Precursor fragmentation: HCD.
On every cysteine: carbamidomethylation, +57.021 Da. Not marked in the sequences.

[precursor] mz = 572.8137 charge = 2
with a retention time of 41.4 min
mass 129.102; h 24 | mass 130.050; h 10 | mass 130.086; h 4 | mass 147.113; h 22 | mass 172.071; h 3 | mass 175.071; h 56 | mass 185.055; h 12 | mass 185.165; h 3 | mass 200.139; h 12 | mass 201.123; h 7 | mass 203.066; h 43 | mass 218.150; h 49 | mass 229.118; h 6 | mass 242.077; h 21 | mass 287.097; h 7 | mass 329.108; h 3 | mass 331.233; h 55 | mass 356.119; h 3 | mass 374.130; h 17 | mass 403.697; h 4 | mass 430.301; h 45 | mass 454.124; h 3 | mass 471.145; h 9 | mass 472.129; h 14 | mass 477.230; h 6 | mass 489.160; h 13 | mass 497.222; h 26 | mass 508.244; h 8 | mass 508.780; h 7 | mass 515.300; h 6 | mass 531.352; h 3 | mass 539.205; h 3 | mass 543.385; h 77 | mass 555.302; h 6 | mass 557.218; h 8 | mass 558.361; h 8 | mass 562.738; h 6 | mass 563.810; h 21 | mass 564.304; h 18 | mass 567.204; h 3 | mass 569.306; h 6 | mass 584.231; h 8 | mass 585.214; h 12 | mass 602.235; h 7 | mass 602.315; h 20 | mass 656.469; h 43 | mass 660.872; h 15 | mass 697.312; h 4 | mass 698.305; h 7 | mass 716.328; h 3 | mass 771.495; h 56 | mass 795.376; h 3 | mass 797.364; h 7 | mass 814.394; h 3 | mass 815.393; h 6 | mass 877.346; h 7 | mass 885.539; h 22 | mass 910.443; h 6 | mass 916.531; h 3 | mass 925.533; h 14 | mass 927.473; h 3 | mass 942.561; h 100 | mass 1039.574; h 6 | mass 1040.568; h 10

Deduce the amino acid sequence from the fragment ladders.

Since the precursor at m/z 572.8137 has charge 2+, its neutral mass is 1143.613 Da.

The y series goes from the C-terminus, and its starting value is water plus a proton (19.018):
y1 147.113: +128.095 = K
y2 218.150: +71.037 = A
y3 331.233: +113.083 = L/I
y4 430.301: +99.068 = V
y5 543.385: +113.084 = L/I
y6 656.469: +113.084 = L/I
y7 771.495: +115.026 = D
y8 885.539: +114.044 = N
y9 942.561: +57.022 = G
From the last y ion to the intact peptide (MH+): 202.06 = a mass that would fit A + M, or D + S

b ladder from the N-terminus, baseline proton = 1.007:
b2 203.066: +202.059 = a mass that would fit A + M, or D + S
b4 374.130: +171.064 = a mass that would fit G + N
b5 489.160: +115.030 = D
b6 602.235: +113.075 = L/I
b8 814.394: +212.159 = a mass that would fit L/I + V
b9 927.473: +113.079 = L/I
The gap from the last b ion to the whole peptide (MH+, less water) is 199.14, which corresponds to a mass that would fit A + K

These singly charged ions give only part of the sequence: [202.059]GNDLLVLAK. I and L are not distinguished.

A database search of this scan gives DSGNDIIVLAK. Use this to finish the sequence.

Gap 202.059 -> DS (202.059)
Calculated mass 1143.614 Da; observed 1143.613 Da.

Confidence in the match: 0.99
Peak annotations: [(129.10, "y1-H2O"), (130.09, "y1-NH3"), (147.11, "y1"), (172.07, "int(GN)"), (175.07, "a2"), (185.06, "b2-H2O"), (200.14, "y2-H2O"), (201.12, "y2-NH3"), (203.07, "b2"), (218.15, "y2"), (229.12, "int(DI)"), (242.08, "b3-H2O"), (287.10, "int(GND)"), (331.23, "y3"), (356.12, "b4-H2O"), (374.13, "b4"), (430.30, "y4"), (471.15, "b5-H2O"), (472.13, "b5-NH3"), (489.16, "b5"), (515.30, "y10^2"), (543.39, "y5"), (563.81, "p-H2O^2"), (564.30, "p-NH3^2"), (584.23, "b6-H2O"), (585.21, "b6-NH3"), (602.24, "b6"), (656.47, "y6"), (697.31, "b7-H2O"), (698.31, "b7-NH3"), (771.50, "y7"), (797.36, "b8-NH3"), (814.39, "b8"), (885.54, "y8"), (910.44, "b9-NH3"), (925.53, "y9-NH3"), (927.47, "b9"), (942.56, "y9")]